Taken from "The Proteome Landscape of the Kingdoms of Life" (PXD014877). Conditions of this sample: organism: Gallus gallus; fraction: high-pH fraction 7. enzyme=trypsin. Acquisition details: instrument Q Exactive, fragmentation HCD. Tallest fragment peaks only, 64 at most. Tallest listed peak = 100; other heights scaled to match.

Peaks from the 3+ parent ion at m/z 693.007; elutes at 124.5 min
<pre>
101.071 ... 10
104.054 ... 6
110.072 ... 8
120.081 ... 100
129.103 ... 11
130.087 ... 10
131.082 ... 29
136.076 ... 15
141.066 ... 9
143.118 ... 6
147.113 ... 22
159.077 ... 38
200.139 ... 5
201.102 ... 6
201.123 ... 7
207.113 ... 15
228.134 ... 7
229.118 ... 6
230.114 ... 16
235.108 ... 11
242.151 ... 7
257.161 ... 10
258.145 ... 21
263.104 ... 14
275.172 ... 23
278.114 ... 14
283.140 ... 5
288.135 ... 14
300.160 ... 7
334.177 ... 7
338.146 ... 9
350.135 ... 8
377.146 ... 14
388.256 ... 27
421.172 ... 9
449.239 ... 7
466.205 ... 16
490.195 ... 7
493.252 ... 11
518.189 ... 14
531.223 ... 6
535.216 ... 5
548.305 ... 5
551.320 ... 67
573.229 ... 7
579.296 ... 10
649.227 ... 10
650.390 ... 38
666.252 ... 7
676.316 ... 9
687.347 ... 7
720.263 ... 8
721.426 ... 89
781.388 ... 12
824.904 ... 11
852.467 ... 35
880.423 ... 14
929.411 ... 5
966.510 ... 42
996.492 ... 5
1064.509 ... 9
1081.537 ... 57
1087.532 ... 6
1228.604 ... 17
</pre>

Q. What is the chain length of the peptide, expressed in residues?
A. The peptide is 21 residues long.

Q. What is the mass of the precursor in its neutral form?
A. In daltons, 2075.999, from (m/z − 1.00728) × 3.

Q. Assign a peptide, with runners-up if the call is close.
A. {"SAAAQSPISHMDFSVVTSGGK": 0.99}

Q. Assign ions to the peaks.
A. 101.071 (imm Q) | 104.054 (imm M) | 110.072 (imm H) | 120.081 (imm F) | 129.103 (y1-H2O+) | 130.087 (y1-NH3+) | 131.082 (y3++) | 141.066 (b2-H2O+) | 147.113 (y1+) | 159.077 (b2+) | 230.114 (b3+) | 283.140 (b4-H2O+) | 334.177 (int FSV) | 350.135 (int DFS) | 449.239 (y5+) | 548.305 (y6+) | 676.316 (y13++) | 781.388 (y15++) | 824.904 (y16++) | 880.423 (y17-NH3++) | 996.492 (y10+)

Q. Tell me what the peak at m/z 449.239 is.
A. At m/z 449.239: y5+, corresponding to the last 5 residues (TSGGK), charge 1+.

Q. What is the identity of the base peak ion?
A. The ion imm F gives the peak at m/z 120.081; it corresponds to the immonium ion of phenylalanine.

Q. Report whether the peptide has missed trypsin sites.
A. It has none.